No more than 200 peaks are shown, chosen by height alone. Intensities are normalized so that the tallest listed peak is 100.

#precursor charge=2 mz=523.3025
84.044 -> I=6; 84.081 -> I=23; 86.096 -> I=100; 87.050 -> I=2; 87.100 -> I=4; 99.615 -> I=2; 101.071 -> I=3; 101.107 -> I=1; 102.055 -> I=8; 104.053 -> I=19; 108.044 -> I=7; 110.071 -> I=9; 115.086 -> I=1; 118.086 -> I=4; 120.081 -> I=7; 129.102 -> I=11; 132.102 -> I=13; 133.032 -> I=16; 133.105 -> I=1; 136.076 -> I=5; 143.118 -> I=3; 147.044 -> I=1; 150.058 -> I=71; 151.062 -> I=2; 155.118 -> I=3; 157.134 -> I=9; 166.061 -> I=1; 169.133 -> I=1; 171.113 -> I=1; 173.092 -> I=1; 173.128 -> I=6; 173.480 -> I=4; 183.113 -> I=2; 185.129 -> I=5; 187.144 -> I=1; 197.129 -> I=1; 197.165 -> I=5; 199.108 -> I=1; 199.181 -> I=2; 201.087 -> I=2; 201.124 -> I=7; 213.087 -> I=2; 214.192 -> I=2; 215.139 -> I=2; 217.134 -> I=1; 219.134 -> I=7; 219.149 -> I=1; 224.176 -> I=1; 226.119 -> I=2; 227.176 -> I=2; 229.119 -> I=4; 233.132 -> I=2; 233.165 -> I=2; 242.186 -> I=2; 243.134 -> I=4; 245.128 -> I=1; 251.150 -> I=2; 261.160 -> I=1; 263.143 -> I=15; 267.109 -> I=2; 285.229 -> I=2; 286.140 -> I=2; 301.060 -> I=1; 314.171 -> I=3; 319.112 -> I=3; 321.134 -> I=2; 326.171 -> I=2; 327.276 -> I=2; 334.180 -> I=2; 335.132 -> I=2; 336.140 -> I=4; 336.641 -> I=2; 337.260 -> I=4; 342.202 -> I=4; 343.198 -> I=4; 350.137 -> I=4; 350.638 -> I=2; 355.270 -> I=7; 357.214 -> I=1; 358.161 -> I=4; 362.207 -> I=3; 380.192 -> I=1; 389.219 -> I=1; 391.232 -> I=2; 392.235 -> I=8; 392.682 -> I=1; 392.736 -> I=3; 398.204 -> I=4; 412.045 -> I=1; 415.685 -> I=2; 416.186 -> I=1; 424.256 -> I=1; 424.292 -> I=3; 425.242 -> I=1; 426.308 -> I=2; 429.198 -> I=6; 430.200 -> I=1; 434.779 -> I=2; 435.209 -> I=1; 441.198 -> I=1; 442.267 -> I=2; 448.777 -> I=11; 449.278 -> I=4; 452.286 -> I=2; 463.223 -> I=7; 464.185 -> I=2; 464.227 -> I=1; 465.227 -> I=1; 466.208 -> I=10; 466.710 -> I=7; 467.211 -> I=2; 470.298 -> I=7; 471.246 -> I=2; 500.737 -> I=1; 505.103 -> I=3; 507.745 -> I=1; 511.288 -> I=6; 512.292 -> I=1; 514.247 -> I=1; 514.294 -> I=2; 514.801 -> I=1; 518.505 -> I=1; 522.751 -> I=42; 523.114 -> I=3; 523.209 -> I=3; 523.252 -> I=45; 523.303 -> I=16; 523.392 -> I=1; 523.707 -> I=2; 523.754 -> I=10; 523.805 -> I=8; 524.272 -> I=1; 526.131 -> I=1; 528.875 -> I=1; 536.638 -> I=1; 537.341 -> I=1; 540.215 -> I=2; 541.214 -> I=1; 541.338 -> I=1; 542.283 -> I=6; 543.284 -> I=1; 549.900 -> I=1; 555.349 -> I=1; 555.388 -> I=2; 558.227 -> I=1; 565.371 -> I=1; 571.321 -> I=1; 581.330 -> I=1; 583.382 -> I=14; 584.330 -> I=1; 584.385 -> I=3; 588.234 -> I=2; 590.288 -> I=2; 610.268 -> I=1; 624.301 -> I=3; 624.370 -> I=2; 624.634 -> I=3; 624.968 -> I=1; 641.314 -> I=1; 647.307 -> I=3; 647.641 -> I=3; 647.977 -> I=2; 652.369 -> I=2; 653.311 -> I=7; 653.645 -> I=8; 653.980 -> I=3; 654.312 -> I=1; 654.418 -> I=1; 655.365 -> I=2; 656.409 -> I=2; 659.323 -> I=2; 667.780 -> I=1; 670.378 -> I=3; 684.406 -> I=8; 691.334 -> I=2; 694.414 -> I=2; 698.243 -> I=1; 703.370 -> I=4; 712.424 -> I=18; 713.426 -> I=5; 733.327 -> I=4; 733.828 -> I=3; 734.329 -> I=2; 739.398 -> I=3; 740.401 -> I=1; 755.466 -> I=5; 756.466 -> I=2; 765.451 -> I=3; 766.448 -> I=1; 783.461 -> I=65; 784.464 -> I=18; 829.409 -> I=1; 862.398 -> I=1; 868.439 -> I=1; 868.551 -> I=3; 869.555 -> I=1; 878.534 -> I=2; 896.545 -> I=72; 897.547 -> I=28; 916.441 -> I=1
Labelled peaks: 84.044 -> immonium E-H2O; 84.081 -> immonium K-NH3; 86.096 -> immonium L/I; 87.100 -> immonium L/I M+1; 101.107 -> a1; 102.055 -> immonium E; 104.053 -> immonium M; 150.058 -> y1; 151.062 -> y1 M+1; 157.134 -> internal AL-CO; 173.092 -> internal EA-CO; 185.129 -> internal AL; 199.181 -> internal LI-CO; 201.087 -> internal EA; 201.124 -> internal ID-CO; 214.192 -> a2; 215.139 -> internal IE-CO; 224.176 -> b2-H2O; 227.176 -> internal LI; 229.119 -> internal ID; 242.186 -> b2; 243.134 -> internal IE; 263.143 -> y2; 314.171 -> internal IEA; 327.276 -> a3; 334.180 -> y3; 337.260 -> b3-H2O; 342.202 -> internal LID; 355.270 -> b3; 358.161 -> internal DIE; 392.235 -> b7²⁺; 392.736 -> b7²⁺ M+1; 429.198 -> internal DIEA; 430.200 -> internal DIEA M+1; 448.777 -> b8²⁺; 449.278 -> b8²⁺ M+1; 452.286 -> b4-H2O; 463.223 -> y4; 464.227 -> y4 M+1; 470.298 -> b4; 471.246 -> internal IDIE; 514.294 -> precursor-H2O²⁺; 514.801 -> precursor-H2O²⁺ M+1; 523.303 -> precursor²⁺; 555.388 -> a5; 565.371 -> b5-H2O; 583.382 -> b5; 584.385 -> b5 M+1; 691.334 -> y6; 694.414 -> b6-H2O; 712.424 -> b6; 713.426 -> b6 M+1; 755.466 -> a7; 756.466 -> a7 M+1; 765.451 -> b7-H2O; 766.448 -> b7-H2O M+1; 783.461 -> b7; 784.464 -> b7 M+1; 868.551 -> a8; 869.555 -> a8 M+1; 878.534 -> b8-H2O; 896.545 -> b8; 897.547 -> b8 M+1
Hits:
* KLIDIEALM (99%)
Chemical formula: C47H84N10O14S
Theoretical neutral mass: 1044.5889 Da
Precursor error: +1.5 ppm
Bond coverage: 7 of 8
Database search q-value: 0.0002
Source protein: Shugoshin 2 (SGO2, Q562F6)
Species: Homo sapiens
Measured neutral mass: 1044.590 Da
Residues the ladder does not order: K1-L2
Probably co-isolated: FLQPDLDSL (2+), giving 132.102 -> y1; 219.134 -> y2; 261.160 -> b2; 389.219 -> b3; 659.323 -> y6; 829.409 -> b7; 916.441 -> b8

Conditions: Sample origin: Homo sapiens. Sample details: run type: fraction series; strain: SK-N-MC expressing HLA-A*02:01; material: cells; health: Ewing sarcoma; treatment: interferon gamma; dose: 100 IU/mL; time: 24 h; extract: HLA class I peptides (bb7.2 immunoprecipitation); fraction: 6. Prep note: protease digestion skipped. Spectra were recorded on Orbitrap Fusion using HCD fragmentation.